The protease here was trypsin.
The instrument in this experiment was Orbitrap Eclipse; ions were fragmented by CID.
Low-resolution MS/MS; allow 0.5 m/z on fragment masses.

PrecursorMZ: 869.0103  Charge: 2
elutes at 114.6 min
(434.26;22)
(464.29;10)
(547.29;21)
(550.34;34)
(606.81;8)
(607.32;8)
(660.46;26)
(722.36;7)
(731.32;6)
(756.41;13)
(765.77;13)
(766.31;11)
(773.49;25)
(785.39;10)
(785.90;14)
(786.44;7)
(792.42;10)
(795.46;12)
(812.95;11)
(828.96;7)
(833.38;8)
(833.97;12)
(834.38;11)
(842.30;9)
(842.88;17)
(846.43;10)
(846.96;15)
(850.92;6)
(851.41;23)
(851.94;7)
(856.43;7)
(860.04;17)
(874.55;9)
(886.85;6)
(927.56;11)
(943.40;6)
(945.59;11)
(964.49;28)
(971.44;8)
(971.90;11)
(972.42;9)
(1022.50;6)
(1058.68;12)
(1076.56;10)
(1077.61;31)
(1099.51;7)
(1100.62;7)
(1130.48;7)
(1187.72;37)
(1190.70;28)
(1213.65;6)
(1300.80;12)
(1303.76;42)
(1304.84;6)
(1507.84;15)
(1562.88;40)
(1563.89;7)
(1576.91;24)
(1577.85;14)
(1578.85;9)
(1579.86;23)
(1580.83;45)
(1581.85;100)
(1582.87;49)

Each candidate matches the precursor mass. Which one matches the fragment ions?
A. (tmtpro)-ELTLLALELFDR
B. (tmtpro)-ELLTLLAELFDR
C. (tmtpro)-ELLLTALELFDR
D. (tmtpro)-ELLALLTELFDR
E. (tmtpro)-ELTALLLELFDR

Option C, (tmtpro)-ELLLTALELFDR. Matched b and y ion counts: 12 for A, 12 for B, 16 for C, 12 for D and 11 for E.

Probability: 99%
Peaks accounted for: {"434.26": "b1+", "547.29": "b2+", "550.34": "y4+", "660.46": "b3+", "773.49": "b4+", "792.42": "y6+", "846.43": "y7-NH3+", "856.43": "b5-H2O+", "860.04": "prec-H2O++", "874.55": "b5+", "927.56": "b6-H2O+", "945.59": "b6+", "964.49": "y8+", "1058.68": "b7+", "1077.61": "y9+", "1187.72": "b8+", "1190.70": "y10+", "1300.80": "b9+", "1303.76": "y11+", "1304.84": "y11+ isotope", "1562.88": "b11+", "1563.89": "b11+ isotope"}